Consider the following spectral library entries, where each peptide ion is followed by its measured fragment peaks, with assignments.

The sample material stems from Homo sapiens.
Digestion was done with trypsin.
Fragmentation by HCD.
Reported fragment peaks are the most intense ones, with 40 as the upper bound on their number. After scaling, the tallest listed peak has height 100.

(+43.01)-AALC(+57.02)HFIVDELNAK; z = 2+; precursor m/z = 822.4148
110.071 49 Imm-H
115.050 38 b1
129.102 66 y1-18
130.086 32 y1-17
147.113 72 y1
158.093 31 a2
186.087 100 b2
218.150 83 y2
245.077 26 DE internal
271.177 27 a3
285.135 31 HF internal
298.097 38 C(+57.02)H internal
299.171 75 b3
315.166 53 y3-17
332.193 88 y3
445.164 48 C(+57.02)HF internal
445.277 39 y4
525.259 29
553.255 24
568.266 31 a5
574.319 46 y5
593.314 40 y10(2+)
596.258 38 b5
672.323 25 y6-17
689.345 46 y6
700.319 42
743.326 70 b6
765.387 25 y13(2+)
788.413 53 y7
800.905 33
856.413 60 b7
901.496 69 y8
955.470 30 b8
1048.572 78 y9
1070.516 54 b9
1156.536 40
1185.628 52 y10
1199.553 62 b10
1345.639 35 y11
1383.643 27
How sure: 0.99